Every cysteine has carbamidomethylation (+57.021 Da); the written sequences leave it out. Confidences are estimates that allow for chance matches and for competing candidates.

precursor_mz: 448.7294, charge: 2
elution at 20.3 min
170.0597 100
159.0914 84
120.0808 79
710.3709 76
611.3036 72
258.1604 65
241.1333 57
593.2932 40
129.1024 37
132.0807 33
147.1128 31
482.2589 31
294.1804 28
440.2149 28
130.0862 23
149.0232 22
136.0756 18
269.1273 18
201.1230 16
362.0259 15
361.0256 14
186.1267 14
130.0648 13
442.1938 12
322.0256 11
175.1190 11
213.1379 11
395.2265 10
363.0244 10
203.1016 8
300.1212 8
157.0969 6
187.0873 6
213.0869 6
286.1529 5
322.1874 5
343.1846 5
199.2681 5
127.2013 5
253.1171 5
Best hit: WVESTFK
Confidence: confident
Elemental formula: C43H61N9O12 | Theoretical neutral mass: 895.4440 Da | Explained intensity: 58%
Assigned peaks:
- immonium F, 120.0808
- y1-H2O, 129.1024
- y1-NH3, 130.0862
- y1, 147.1128
- immonium W, 159.0914
- a2, 258.1604
- b2, 286.1529
- y2, 294.1804
- y3, 395.2265
- prec-NH3²⁺, 440.2149
- y4, 482.2589
- y5-H2O, 593.2932
- y5, 611.3036
- y6, 710.3709

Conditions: Digestion enzyme: trypsin. Fragmentation type: HCD.